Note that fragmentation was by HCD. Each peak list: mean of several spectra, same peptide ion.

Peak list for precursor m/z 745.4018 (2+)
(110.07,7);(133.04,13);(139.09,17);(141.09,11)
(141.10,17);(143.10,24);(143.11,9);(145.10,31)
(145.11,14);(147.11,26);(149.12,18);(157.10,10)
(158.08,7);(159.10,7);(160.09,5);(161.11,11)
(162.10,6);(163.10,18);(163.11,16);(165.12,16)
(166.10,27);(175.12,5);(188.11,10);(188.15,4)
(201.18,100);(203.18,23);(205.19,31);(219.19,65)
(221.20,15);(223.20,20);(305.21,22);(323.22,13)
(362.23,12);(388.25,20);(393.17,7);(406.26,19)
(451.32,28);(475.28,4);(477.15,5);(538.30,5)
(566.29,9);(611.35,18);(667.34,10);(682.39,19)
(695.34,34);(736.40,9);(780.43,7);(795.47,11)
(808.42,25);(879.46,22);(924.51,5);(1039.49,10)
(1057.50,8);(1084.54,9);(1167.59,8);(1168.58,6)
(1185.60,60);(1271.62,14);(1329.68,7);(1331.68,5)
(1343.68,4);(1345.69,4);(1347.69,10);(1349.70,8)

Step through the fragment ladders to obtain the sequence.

The precursor at m/z 745.4018, charge 2+, has a neutral mass of 1488.789 Da.

The y series goes from the C-terminus, and its starting value is water plus a proton (19.018):
y1 451.32: +432.30 = K(+304.21)
y(n) 611.35: +160.03 = a gap (could be C + G, in either order)
y(n) 682.39: +71.04 = A
y(n) 795.47: +113.08 = L/I
y(n) 924.51: +129.04 = E
y(n) 1084.54: +160.03 = a gap (could be C + G, in either order)
From the last y ion to the whole peptide (MH+): 405.26 = T with the terminal +304.21

Reading from the N-terminal end, the b series starts at a proton (1.007):
b1 406.26: +405.25 = T with the terminal +304.21
b(n) 566.29: +160.03 = a gap (could be C + G, in either order)
b(n) 695.34: +129.05 = E
b(n) 808.42: +113.08 = L/I
b(n) 879.46: +71.04 = A
b(n) 1039.49: +160.03 = a gap (could be C + G, in either order)
Remainder from the last b ion to MH+ minus water: 432.30 = K(+304.21)

Partial sequence: (+304.21)-T{160.03}ELA{160.03}K(+304.21). Mass does not tell L from I, so L stands for either.

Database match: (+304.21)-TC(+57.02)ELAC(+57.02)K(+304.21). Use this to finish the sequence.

- C(+57.02): calculated 160.031, observed 160.03
- C(+57.02): calculated 160.031, observed 160.03
Total: 1488.789 Da calculated, 1488.789 Da from the precursor.

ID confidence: 0.99
Fragment ions: 695.34 b3 | 451.32 y1 | 808.42 b4 | 305.21 intact tag | 879.46 b5 | 682.39 y3 | 406.26 b1 | 611.35 y2 | 133.04 Imm-C(cam) | 795.47 y4 | 1039.49 b6 | 667.34 a3 | 1084.54 y6 | 736.40 precursor-H2O++ | 566.29 b2 | 780.43 a4 | 538.30 a2 | 924.51 y5